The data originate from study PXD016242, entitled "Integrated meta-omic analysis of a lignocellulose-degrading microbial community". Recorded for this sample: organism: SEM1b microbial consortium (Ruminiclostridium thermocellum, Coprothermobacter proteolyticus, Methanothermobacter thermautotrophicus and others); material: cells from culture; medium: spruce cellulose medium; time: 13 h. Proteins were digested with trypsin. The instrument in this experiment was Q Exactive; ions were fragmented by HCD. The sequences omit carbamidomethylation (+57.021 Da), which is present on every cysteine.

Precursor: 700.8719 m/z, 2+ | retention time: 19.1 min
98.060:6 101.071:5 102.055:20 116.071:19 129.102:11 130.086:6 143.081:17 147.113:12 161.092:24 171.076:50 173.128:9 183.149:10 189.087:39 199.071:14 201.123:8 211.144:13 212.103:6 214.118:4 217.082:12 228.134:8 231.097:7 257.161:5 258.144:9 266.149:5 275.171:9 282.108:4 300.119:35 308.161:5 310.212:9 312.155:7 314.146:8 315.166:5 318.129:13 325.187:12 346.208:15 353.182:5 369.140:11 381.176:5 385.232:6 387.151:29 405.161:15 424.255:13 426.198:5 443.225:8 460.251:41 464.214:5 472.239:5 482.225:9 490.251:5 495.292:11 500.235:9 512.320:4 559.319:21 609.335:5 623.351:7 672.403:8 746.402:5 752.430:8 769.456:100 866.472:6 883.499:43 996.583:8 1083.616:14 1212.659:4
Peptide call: STESLNPLVNAQK
Est. probability: 99%
Close rivals: none
Modified residues: none | Chemical formula: C59H101N17O22 | Calculated mass: 1399.7307 Da | Matched intensity: 85% | Cleavages seen: 11 of 12 | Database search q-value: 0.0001 | Protein's organism: Coprothermobacter proteolyticus
Assigned peaks: [(147.113, "y1 +K"), (275.171, "y2 +Q"), (346.208, "y3 +A"), (460.251, "y4 +N"), (559.319, "y5 +V"), (672.403, "y6 +L"), (769.456, "y7 +P"), (385.232, "y7^2"), (883.499, "y8 +N"), (996.583, "y9 +L"), (1083.616, "y10 +S"), (1212.659, "y11 +E"), (189.087, "b2 +ST"), (318.129, "b3 +E"), (405.161, "b4 +S"), (129.102, "y1-H2O"), (130.086, "y1-NH3"), (257.161, "y2-H2O"), (258.144, "y2-NH3"), (443.225, "y4-NH3"), (752.430, "y7-NH3"), (866.472, "y8-NH3"), (171.076, "b2-H2O"), (300.119, "b3-H2O"), (387.151, "b4-H2O"), (500.235, "b5-H2O"), (161.092, "a2"), (173.128, "internal SL-CO"), (183.149, "internal PL-CO"), (199.071, "internal ES-H2O"), (201.123, "internal SL"), (211.144, "internal PL"), (212.103, "internal NP"), (214.118, "internal VN"), (217.082, "internal ES"), (228.134, "internal LN"), (231.097, "internal TE"), (310.212, "internal PLV"), (314.146, "internal NAQ"), (315.166, "internal SLN"), (325.187, "internal LNP"), (424.255, "internal NPLV"), (495.292, "internal PLVNA"), (623.351, "internal PLVNAQ"), (101.071, "imm(Q)"), (102.055, "imm(E)")]